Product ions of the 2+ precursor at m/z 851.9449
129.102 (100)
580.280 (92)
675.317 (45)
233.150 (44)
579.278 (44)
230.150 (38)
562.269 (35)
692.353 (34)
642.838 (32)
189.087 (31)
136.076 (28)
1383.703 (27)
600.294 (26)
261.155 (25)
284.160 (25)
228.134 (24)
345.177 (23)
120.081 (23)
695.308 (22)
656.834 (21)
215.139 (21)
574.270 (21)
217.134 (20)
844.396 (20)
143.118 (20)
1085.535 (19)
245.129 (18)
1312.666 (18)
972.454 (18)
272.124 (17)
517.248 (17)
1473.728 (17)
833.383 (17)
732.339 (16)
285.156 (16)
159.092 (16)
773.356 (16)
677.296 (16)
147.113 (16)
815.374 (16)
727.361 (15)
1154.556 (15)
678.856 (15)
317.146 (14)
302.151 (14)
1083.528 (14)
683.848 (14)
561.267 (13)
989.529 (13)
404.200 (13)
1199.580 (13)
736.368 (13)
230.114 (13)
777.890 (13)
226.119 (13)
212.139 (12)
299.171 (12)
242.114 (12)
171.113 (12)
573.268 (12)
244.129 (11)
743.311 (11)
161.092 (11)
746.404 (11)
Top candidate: TKDSFGHAQLGGLASTL
Reliability: confident
Calculated monoisotopic mass: 1701.8686 Da; Mass error: +3.9 ppm; Bond coverage: 11 of 16; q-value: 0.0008; Source protein: Pyrophosphate--fructose 6-phosphate 1-phosphotransferase (pfp, A3DCA6); Protein's organism: Acetivibrio thermocellus; Termini: one end was not made by the enzyme
Interpreted peaks:
| m/z | ion |
|---|---|
| 120.081 | imm(F) |
| 212.139 | b2-H2O |
| 215.139 | y2-H2O |
| 228.134 | internal LGG |
| 230.150 | b2 |
| 233.150 | y2 |
| 299.171 | internal QLG |
| 345.177 | b3 |
| 561.267 | b5-H2O |
| 579.278 | b5 |
| 600.294 | b12++ |
| 656.834 | b13++ |
| 683.848 | b14-NH3++ |
| 692.353 | b14++ |
| 727.361 | b15-NH3++ |
| 773.356 | b7 |
| 844.396 | b8 |
| 972.454 | b9 |
| 1085.535 | b10 |
| 1199.580 | b12 |
| 1312.666 | b13 |
| 1383.703 | b14 |
| 1473.728 | y15 |

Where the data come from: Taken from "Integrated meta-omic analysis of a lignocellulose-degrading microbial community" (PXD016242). Sample details: organism: SEM1b microbial consortium (Ruminiclostridium thermocellum, Coprothermobacter proteolyticus, Methanothermobacter thermautotrophicus and others); material: cells from culture; medium: spruce cellulose medium; time: 38 h. Digestion of the proteins employed trypsin. Peptides were fragmented with HCD and the spectra were recorded on Q Exactive.